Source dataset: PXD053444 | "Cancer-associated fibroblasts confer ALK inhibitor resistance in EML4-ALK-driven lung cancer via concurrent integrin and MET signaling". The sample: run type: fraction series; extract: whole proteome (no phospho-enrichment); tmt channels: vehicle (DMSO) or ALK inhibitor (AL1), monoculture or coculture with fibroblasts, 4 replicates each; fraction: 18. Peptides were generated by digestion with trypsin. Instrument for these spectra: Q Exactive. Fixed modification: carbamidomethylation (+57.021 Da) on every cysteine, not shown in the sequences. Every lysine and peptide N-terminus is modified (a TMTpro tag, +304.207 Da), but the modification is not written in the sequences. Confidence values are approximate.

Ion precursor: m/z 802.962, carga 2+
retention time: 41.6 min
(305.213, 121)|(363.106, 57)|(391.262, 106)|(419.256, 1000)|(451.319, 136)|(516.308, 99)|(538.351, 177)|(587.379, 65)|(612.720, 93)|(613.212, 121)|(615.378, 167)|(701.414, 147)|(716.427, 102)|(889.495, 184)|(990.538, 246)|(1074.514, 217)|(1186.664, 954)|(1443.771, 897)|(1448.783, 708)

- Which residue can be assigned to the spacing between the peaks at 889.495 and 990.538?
  Measured gap 101.043 versus residue mass 101.048: a match to threonine (T).

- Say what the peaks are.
  305.213 intact tag
391.262 a1
419.256 b1
451.319 y1
516.308 b2
538.351 y2
587.379 a3
615.378 b3
701.414 y3
716.427 b4
889.495 y5
990.538 y6
1186.664 y8

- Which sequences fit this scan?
  NPVTSTYSK
Chance of being right: 0.99

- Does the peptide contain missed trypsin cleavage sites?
  Missed sites: 0.

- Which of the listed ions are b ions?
  b1, b2, b3 and b4.

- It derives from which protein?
  5'-AMP-activated protein kinase catalytic subunit alpha-1 (PRKAA1, Q13131), residues 449 to 457.